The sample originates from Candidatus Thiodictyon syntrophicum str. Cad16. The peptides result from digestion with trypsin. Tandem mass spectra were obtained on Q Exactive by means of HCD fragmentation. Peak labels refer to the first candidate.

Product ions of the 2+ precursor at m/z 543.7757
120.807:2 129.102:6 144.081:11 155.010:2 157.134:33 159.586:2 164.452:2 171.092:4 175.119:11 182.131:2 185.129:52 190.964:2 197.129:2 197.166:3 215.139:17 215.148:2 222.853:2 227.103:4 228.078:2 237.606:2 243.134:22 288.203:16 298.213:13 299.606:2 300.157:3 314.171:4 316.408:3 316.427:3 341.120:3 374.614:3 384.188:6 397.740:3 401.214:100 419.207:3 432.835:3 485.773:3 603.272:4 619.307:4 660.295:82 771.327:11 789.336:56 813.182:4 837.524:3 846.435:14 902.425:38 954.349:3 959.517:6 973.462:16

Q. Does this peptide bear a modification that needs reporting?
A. No, there is none to report.

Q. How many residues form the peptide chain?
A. Length: 10 residues.

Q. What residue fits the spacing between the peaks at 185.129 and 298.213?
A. The gap equals 113.084 and corresponds to leucine or isoleucine (L/I), which has a residue mass of 113.084.

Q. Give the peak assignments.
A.
y1 +R 175.119
y3 +PE 401.214
y5 +SD 603.272
y6 +G 660.295
y7 +E 789.336
y8 +L 902.425
y9 +A 973.462
b2 +LA 185.129
b3 +L 298.213
y3-NH3 384.188
y7-H2O 771.327
a2 157.134
internal-LE-CO 215.139
internal-PE 227.103
internal-LE 243.134
internal-LEG 300.157
internal-ALE 314.171

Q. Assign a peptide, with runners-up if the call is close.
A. {"LALEGSDPER": 0.99}

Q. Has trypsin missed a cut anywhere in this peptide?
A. No missed cleavages.

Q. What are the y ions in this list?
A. y1, y3, y5, y6, y7, y8 and y9.

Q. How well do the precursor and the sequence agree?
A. The calculated m/z is 543.7749, so the error is +1.4 ppm.